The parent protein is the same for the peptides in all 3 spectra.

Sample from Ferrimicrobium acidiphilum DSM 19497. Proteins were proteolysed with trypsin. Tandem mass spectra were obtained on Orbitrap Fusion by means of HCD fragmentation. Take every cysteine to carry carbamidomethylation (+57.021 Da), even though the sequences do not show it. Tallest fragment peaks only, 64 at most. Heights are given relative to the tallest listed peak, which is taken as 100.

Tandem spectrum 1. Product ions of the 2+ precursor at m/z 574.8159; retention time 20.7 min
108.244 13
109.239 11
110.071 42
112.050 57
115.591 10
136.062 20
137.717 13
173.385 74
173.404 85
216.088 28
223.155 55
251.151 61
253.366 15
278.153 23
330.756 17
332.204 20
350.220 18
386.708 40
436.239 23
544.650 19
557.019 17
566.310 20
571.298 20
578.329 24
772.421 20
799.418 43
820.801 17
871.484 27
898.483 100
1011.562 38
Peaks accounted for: 278.153: y2 +MK | 571.298: y5 +HGV | 799.418: y7 +LD | 898.483: y8 +V | 1011.562: y9 +L | 251.151: b2 +HL | 350.220: b3 +V | 578.329: b5 +LD | 772.421: b7 +HG | 386.708: b7^2 | 871.484: b8 +V | 436.239: b8^2 | 332.204: b3-H2O | 223.155: a2 | 566.310: p-NH3^2 | 110.071: H immonium
Possible sequences:
* HLVLDHGVMK: almost certain, 99%

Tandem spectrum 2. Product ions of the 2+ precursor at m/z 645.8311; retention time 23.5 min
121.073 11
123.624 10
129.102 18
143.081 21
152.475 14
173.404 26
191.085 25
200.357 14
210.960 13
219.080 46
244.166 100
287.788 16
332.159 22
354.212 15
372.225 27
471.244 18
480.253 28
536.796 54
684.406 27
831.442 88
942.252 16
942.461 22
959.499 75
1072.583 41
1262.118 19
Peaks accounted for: 244.166: y2 +PK | 372.225: y3 +Q | 684.406: y6 +QAI | 831.442: y7 +M(ox) | 959.499: y8 +Q | 480.253: y8^2 | 1072.583: y9 +L | 536.796: y9^2 | 219.080: b2 +SM | 129.102: y1-H2O | 354.212: y3-H2O | 191.085: a2
Possible sequences:
* SMLQM(ox)QAIQPK: almost certain, 99%

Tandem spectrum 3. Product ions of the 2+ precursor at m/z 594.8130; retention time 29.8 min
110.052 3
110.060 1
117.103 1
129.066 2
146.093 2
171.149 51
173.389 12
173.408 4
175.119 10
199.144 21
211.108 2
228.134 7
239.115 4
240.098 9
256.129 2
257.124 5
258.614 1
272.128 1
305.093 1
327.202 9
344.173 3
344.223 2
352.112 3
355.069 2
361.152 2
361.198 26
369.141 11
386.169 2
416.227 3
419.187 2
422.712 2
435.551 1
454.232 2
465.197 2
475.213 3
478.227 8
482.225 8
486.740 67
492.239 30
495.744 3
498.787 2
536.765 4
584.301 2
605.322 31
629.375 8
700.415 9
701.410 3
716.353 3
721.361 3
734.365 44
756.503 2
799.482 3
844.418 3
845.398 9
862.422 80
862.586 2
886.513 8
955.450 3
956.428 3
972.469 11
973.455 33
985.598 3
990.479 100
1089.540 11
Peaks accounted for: 175.119: y1 +R | 361.198: y2 +W | 492.239: y3 +M | 605.322: y4 +L | 734.365: y5 +E | 862.422: y6 +Q | 990.479: y7 +Q | 495.744: y7^2 | 1089.540: y8 +V | 199.144: b2 +VV | 327.202: b3 +Q | 584.301: b5 +QE | 344.173: y2-NH3 | 475.213: y3-NH3 | 716.353: y5-H2O | 844.418: y6-H2O | 845.398: y6-NH3 | 422.712: y6-H2O^2 | 972.469: y7-H2O | 973.455: y7-NH3 | 486.740: y7-H2O^2 | 536.765: y8-NH3^2 | 171.149: a2 | 228.134: VQ internal | 257.124: QQ internal | 386.169: QQE internal
Possible sequences:
* VVQQELMWR: almost certain, 99%

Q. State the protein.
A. Membrane protein insertase YidC (yidC, A0A0D8FU09).

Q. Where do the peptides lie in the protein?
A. SMLQMQAIQPK (54-64), HLVLDHGVMK (144-153), VVQQELMWR (242-250).

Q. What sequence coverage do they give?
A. 9% (30 of 330 residues).